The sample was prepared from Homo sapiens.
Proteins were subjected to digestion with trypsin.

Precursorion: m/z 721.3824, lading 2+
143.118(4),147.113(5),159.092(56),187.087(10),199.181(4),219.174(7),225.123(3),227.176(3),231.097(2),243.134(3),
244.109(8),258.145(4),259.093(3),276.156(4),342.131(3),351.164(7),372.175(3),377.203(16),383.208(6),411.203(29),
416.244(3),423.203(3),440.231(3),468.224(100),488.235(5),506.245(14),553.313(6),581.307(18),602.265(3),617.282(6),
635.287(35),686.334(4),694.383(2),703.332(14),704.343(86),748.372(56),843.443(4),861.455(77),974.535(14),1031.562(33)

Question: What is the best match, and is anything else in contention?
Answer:
* (pyro)-QLWGLLIEETEK 0.99

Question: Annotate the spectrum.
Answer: 147.113 (y1); 276.156 (y2); 377.203 (y3); 506.245 (y4); 635.287 (y5); 748.372 (y6); 861.455 (y7); 974.535 (y8); 1031.562 (y9); 225.123 (b2); 411.203 (b3); 468.224 (b4); 581.307 (b5); 258.145 (y2-H2O); 488.235 (y4-H2O); 617.282 (y5-H2O); 843.443 (y7-H2O); 383.208 (a3); 440.231 (a4); 553.313 (a5); 199.181 (internal LL-CO); 227.176 (internal LL); 231.097 (internal ET); 243.134 (internal IE); 244.109 (internal WG); 259.093 (internal EE); 372.175 (internal IEE); 159.092 (imm. W)